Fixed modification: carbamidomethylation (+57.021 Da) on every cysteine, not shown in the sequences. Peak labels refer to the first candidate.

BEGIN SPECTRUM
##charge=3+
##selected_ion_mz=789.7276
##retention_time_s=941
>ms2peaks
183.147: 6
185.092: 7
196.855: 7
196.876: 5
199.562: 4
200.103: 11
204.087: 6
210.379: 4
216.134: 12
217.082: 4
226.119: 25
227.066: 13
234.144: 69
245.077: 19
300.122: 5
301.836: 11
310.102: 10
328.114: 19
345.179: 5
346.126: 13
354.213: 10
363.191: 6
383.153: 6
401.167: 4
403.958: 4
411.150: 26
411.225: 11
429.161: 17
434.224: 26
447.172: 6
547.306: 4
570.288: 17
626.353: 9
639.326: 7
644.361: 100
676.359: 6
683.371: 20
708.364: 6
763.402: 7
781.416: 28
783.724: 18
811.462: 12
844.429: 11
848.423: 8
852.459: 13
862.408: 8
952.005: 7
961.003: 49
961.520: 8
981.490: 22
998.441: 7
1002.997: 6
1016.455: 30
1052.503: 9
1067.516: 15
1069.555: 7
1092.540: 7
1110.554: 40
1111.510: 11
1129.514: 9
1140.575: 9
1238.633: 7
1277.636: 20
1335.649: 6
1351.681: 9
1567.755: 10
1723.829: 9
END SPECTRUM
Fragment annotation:
ion	m/z
y2	234.14
y3	363.19
y4	434.22
y5	547.31
y6	644.36
y7	781.42
y8	852.46
y9	981.49
y10	1110.55
y11	1238.63
y12 2+	676.36
y17 2+	961.00
b2	245.08
b3	346.13
b4	447.17
b9	1016.46
b15	1723.83
b15 2+	862.41
b18 2+	1003.00
b19 2+	1067.52
y2-H2O	216.13
y3-H2O	345.18
y6-H2O	626.35
y7-H2O	763.40
y10-H2O	1092.54
y17-H2O 2+	952.01
b2-H2O	227.07
b3-H2O	328.11
b4-H2O	429.16
b9-H2O	998.44
b10-H2O	1111.51
a2	217.08
precursor-H2O 3+	783.72
int. PQ	226.12
int. PQK	354.21
int. PIAE	411.23
int. PQKTD	570.29
int. PQKTDL	683.37
Peptide call: EDTTPQKTDLKEEAHPIAESK
Conf.: 0.99
Alternative assignments: -
Mods: none
Molecular formula: C100H163N27O39
Calculated monoisotopic mass: 2366.1601 Da
Matched intensity: 74%
Protein match: AMP-activated protein kinase glycogen-binding domain-containing protein (SMACR_07073, A0A8S8ZLW7)
Residues: 591-611
Residues the ladder does not order: E1-D2, P5-D9, S20-K21

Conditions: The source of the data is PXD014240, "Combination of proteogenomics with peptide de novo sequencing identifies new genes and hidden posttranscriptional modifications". Source organism: Sordaria macrospora. Sample details: strain: R19027 (wild type); genotype: wild type; genome: PRJNA391581; material: mycelium; time: 7 days; medium: BMM liquid medium; method: trypsin digestion, pH 8. Proteolytic enzyme: trypsin.